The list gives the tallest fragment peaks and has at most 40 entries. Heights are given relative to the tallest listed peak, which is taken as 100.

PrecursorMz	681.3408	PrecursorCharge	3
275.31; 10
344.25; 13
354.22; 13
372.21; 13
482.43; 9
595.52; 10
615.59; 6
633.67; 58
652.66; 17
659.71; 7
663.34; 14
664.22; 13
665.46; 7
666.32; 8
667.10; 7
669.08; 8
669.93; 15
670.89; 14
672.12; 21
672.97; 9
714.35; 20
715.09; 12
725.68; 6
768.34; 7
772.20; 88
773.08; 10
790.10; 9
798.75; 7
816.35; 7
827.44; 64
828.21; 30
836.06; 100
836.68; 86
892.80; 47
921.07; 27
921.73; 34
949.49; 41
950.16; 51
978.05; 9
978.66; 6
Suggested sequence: SGGGLQDSYLDEGFLLDKK
Posterior probability: 0.99
Other candidates: none found
Modifications: none
Molecular formula: C90H140N22O32
Monoisotopic mass: 2041.0004 Da
Precursor error: +0.1 ppm
Bonds covered: 7 of 18
Observed mass: 2041.001 Da
Order not shown by the fragments: D7-D17
Peak identities: y2 275.31, a5 344.25, b5-H2O 354.22, b5 372.21, y15^3 595.52, y17^3 633.67, y18^3 652.66, y13^2 772.20, y14^2 836.06, y15^2 892.80, y16^2 921.07, y8 or y17^2 949.49, y18^2 978.05

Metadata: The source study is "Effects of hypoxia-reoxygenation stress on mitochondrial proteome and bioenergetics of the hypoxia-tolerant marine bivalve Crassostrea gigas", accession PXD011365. The sample under study is from Magallana gigas. Digestion of the proteins employed trypsin. Fragmented using CID. Fragment m/z values are accurate only to about 0.5.